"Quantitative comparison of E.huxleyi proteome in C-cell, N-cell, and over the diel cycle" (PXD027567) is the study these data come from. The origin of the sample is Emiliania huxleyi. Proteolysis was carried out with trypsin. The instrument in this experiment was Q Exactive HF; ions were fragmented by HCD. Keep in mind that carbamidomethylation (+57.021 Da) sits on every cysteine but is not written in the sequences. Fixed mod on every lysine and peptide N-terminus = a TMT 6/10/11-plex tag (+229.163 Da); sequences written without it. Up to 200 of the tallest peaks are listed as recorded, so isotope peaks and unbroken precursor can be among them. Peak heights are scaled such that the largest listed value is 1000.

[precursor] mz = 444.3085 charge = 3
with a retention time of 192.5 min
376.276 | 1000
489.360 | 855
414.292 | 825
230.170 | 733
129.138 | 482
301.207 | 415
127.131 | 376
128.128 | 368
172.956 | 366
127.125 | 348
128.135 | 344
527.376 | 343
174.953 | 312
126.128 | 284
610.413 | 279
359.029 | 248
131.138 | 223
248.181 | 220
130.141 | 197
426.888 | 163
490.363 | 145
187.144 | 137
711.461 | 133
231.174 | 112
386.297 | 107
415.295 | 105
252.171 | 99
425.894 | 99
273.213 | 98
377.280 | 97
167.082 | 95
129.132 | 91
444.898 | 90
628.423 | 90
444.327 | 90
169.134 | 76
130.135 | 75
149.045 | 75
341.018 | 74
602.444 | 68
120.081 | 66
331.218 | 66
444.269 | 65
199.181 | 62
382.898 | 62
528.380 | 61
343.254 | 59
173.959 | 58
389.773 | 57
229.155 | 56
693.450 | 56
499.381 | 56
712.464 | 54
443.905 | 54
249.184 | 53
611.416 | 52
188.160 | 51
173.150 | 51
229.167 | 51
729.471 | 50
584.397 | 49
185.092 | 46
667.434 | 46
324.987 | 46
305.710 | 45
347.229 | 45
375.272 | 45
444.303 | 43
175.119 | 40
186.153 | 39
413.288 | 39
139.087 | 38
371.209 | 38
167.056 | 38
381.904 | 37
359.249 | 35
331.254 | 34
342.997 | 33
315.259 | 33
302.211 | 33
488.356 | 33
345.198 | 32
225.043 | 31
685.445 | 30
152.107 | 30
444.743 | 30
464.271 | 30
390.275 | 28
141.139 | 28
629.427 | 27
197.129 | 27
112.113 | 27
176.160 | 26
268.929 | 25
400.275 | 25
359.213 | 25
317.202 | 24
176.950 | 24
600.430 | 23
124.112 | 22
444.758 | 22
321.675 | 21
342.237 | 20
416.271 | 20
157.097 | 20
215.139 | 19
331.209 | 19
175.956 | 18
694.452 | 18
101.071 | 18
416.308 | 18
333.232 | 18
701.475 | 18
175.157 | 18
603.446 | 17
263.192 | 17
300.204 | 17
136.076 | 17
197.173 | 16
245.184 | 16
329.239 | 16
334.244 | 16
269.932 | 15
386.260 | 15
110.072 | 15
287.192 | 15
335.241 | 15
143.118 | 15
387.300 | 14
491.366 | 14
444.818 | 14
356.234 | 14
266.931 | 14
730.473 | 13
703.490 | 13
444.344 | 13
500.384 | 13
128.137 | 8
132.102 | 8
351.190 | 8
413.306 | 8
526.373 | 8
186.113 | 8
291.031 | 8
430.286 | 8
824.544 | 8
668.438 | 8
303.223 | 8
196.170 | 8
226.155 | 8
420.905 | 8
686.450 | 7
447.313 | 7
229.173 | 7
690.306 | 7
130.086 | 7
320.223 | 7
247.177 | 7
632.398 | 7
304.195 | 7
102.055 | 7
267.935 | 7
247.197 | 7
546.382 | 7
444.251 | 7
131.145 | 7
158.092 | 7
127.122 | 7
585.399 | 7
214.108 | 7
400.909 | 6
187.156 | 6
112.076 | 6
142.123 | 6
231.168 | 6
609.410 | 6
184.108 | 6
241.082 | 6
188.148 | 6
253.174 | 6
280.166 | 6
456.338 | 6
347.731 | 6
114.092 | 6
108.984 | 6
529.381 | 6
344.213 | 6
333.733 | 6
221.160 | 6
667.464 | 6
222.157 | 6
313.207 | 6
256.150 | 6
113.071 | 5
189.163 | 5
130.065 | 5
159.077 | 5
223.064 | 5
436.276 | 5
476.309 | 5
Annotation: 376.28 -> y1 +K, 489.36 -> y2 +L, 245.18 -> y2^2+, 602.44 -> y3 +I, 703.49 -> y4 +T, 301.21 -> b1 +A, 414.29 -> b2 +L, 527.38 -> b3 +L, 628.42 -> b4 +T, 729.47 -> b5 +T, 359.25 -> y1-NH3, 610.41 -> b4-H2O, 711.46 -> b5-H2O, 824.54 -> b6-H2O, 273.21 -> a1, 386.30 -> a2, 499.38 -> a3, 600.43 -> a4, 701.48 -> a5, 187.14 -> LT-CO internal, 197.13 -> LT-H2O internal, 215.14 -> LT internal, 230.17 -> whole tag, 126.13 -> reporter ion, 127.12 -> reporter ion, 127.13 -> reporter ion, 127.13 -> reporter ion, 128.13 -> reporter ion, 128.14 -> reporter ion, 128.14 -> reporter ion, 129.13 -> reporter ion, 129.14 -> reporter ion, 130.14 -> reporter ion, 130.14 -> reporter ion, 131.14 -> reporter ion, 131.15 -> reporter ion, 188.15 -> LT-CO internal 13C, 231.17 -> whole tag 13C, 302.21 -> b1 13C, 377.28 -> y1 13C, 387.30 -> a2 13C, 415.30 -> b2 13C, 490.36 -> y2 13C, 491.37 -> y2 13C2, 500.38 -> a3 13C, 528.38 -> b3 13C, 529.38 -> b3 13C2, 603.45 -> y3 13C, 611.42 -> b4-H2O 13C, 629.43 -> b4 13C, 712.46 -> b5-H2O 13C, 730.47 -> b5 13C
Best match: ALLTTILK, 99%
Modified residues: only the fixed ones
Molecular formula: C57[13C]8H117N11[15N]2O15
Calculated mass: 1329.9001 Da
Explained intensity: 64%
Residues whose order the peaks leave open: none